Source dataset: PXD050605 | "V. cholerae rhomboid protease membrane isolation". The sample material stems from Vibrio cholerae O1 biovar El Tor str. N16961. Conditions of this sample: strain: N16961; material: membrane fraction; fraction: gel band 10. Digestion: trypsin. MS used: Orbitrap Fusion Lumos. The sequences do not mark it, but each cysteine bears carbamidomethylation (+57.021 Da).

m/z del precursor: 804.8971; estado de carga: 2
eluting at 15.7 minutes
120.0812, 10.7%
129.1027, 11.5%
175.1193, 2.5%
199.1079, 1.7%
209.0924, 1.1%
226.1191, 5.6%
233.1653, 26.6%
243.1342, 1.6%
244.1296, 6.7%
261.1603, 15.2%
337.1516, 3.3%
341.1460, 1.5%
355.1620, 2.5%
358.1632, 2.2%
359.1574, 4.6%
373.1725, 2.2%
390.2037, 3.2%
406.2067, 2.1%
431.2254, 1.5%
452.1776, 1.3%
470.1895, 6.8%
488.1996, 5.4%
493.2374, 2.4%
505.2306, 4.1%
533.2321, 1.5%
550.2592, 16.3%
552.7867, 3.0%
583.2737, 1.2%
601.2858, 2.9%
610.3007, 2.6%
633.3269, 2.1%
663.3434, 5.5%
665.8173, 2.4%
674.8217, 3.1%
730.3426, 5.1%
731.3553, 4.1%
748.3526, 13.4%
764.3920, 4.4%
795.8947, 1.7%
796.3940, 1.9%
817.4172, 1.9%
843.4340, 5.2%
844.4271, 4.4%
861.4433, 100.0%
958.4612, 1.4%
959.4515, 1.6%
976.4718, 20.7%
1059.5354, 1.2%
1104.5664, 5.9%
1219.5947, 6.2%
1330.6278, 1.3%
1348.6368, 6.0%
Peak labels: y1 at 175.1193 | y4 at 406.2067 | y5 at 493.2374 | y6 at 550.2592 | y7 at 663.3434 | y8 at 764.3920 | y9 at 861.4433 | y9^2 at 431.2254 | y10 at 976.4718 | y11 at 1104.5664 | y11^2 at 552.7867 | y12 at 1219.5947 | y12^2 at 610.3007 | y13 at 1348.6368 | y13^2 at 674.8217 | b2 at 261.1603 | b3 at 390.2037 | b4 at 505.2306 | b5 at 633.3269 | b6 at 748.3526 | b9 at 1059.5354 | y6-NH3 at 533.2321 | y9-H2O at 843.4340 | y10-H2O at 958.4612 | y10-NH3 at 959.4515 | b6-H2O at 730.3426 | b13-NH3 at 1330.6278 | b13-NH3^2 at 665.8173 | a2 at 233.1653 | prec-H2O^2 at 795.8947 | PT internal at 199.1079 | LE internal at 243.1342 | DK internal at 244.1296 | EDK-H2O internal at 355.1620 | LED internal at 358.1632 | DKD internal at 359.1574 | EDK internal at 373.1725 | EDKD internal at 488.1996 | F immonium at 120.0812 | prec-H2O^2 13C at 796.3940
First choice: FLEDKDPTIGSGSSR
Probability: 0.99
Alternatives: -
PTMs: none
Elemental formula: C68H109N19O26
Error: +0.3 ppm
Matched intensity: 87%
Cleavages seen: 11 of 14
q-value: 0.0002
Taxon: Vibrio cholerae
Precursor neutral mass: 1607.780 Da
Residues whose order the peaks leave open: F1-L2, G12-S14